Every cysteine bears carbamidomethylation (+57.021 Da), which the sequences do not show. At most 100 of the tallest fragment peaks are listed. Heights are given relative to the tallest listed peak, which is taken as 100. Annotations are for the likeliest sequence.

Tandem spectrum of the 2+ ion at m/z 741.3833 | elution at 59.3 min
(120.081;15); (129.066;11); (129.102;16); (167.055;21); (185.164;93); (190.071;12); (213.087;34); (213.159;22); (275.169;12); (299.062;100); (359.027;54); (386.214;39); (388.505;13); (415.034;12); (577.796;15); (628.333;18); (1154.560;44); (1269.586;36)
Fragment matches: {"185.164": "a2", "213.087": "internal DP", "213.159": "b2", "386.214": "y4", "577.796": "y11^2+", "628.333": "y6", "1154.560": "y11", "1269.586": "y12"}
Leading candidate: IVDPDSNIELGPGR
Assignment confidence: 90%
Chemical formula: C63H104N18O23; Explained intensity: 53%; Cleavages seen: 4 of 13; Stretches of unproven order: I1-V2, P4-I8, E9-L10, G11-R14

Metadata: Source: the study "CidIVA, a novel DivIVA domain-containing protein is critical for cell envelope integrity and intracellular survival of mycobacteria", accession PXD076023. Experimental condition: organism: Mycobacterium smegmatis; material: cell lysate immunoprecipitate; treatment: anti-FLAG pull-down; time: 12 h growth. Proteolysis: trypsin. The fragmentation method was HCD, and the measurements were made on orbitrap.